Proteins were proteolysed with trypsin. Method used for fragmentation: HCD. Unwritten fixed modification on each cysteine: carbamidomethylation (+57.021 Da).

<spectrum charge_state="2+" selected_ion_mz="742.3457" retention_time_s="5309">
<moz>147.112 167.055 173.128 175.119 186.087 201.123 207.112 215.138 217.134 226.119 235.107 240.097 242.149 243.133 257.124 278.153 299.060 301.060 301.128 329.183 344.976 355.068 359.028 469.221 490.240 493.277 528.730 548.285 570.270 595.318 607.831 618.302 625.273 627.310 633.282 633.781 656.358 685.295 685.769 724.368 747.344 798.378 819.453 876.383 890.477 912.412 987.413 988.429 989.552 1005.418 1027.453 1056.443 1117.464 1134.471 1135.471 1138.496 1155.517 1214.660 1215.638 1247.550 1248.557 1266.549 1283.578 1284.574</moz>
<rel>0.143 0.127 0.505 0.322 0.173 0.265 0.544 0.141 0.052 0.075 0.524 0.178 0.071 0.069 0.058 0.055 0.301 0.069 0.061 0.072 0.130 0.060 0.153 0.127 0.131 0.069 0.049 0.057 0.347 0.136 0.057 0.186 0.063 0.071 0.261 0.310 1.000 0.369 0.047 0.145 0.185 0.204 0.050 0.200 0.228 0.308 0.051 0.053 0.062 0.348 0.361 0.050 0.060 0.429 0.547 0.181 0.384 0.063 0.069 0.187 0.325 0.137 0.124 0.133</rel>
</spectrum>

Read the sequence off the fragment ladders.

Charge 2+ and m/z 742.3457 put the neutral mass of the precursor at 1482.677 Da.

The y series is read from the C-terminus and starts from water plus a proton (19.018):
y1 175.119: +156.101 = R
y3 469.221: +294.102 = possibly F + M(+15.99), or M + Y (order not shown)
y4 570.270: +101.049 = T
y5 685.295: +115.025 = D
y6 798.378: +113.083 = L/I
y7 912.412: +114.034 = N
y8 1027.453: +115.041 = D
y9 1155.517: +128.064 = Q
y10 1283.578: +128.061 = Q
What is left from the last y ion to MH+: 200.11 = possibly L/I + S, or T + V (order not shown)

b ions, from the N-terminus, starting at a proton (1.007):
b2 201.123: +200.116 = possibly L/I + S, or T + V (order not shown)
b3 329.183: +128.060 = Q

What the steps support is {200.116}QQDNLDT{294.102}R; they leave the rest open. L is written for L/I.

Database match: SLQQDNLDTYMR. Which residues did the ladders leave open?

200.116 = SL (calculated 200.116)
294.102 = YM (calculated 294.104)
Its calculated mass is 1482.677 Da, and the precursor gives 1482.677.

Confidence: 99%
Ions assigned:
| m/z | ion |
|---|---|
| 175.119 | y1 |
| 469.221 | y3 |
| 570.270 | y4 |
| 685.295 | y5 |
| 798.378 | y6 |
| 912.412 | y7 |
| 1027.453 | y8 |
| 1155.517 | y9 |
| 1283.578 | y10 |
| 201.123 | b2 |
| 329.183 | b3 |
| 1138.496 | y9-NH3 |
| 1266.549 | y10-NH3 |
| 633.282 | y10-H2O(2+) |
| 633.781 | y10-NH3(2+) |
| 173.128 | a2 |
| 1284.574 | y10 iso1 |
Looks chimeric with: AYLEEEEQWER (2+, m/z 741.33): b2 235.107, y3 490.240, y4 618.302, y5 747.344, y6 876.383, y8 1134.471, y9 1247.550